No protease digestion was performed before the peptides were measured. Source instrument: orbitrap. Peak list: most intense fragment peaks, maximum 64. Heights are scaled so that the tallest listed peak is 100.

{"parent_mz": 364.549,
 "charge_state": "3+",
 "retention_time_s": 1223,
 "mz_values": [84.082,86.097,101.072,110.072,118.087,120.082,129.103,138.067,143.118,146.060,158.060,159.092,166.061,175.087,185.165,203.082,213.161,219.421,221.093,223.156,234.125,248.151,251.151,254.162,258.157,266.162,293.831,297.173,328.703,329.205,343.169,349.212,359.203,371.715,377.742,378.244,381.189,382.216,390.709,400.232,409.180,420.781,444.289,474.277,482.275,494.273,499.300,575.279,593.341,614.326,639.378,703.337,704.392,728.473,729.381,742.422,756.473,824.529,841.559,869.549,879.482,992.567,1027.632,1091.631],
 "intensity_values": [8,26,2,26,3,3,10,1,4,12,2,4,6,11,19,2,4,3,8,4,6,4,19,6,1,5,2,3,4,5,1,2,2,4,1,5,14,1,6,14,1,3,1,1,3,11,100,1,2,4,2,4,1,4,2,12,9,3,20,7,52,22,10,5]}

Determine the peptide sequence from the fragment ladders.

Precursor at m/z 364.549 and 3+, hence neutral mass 1090.625 Da.

y fragments, read from the C-terminus, starting with one water and one proton (19.018):
y1 118.087: +99.069 = V
y ion 499.300: +381.213 = a gap, left open
y ion 614.326: +115.026 = D
y ion 742.422: +128.096 = K
y ion 879.482: +137.060 = H
y ion 992.567: +113.085 = L/I
Final y -> MH+: 99.07 = V

The b ions, taken from the N-terminus, build up from a proton (1.007):
b2 213.161: +212.154 = possibly L/I + V (order not shown)
b ion 593.341: +380.180 = a gap, left open

These steps get as far as VLHKD(381.213 Da)V, leaving the gaps open. L = Leu or Ile.

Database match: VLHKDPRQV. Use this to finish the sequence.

381.213 = PRQ (calculated 381.212)
The peptide's calculated mass is 1090.625 Da.

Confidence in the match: 99%
Peak identities: 84.082 K-NH3 immonium, 86.097 L/I immonium, 101.072 Q immonium, 110.072 H immonium, 118.087 y1, 185.165 a2, 213.161 b2, 223.156 internal-LH-CO, 251.151 internal-LH, 254.162 internal-PR, 266.162 internal-HK, 293.831 y7³⁺, 297.173 b5²⁺, 371.715 y6²⁺, 381.189 internal-HKD, 482.275 y4-NH3, 494.273 internal-LHKD, 499.300 y4, 593.341 b5, 614.326 y5, 742.422 y6, 879.482 y7, 992.567 y8, 1091.631 p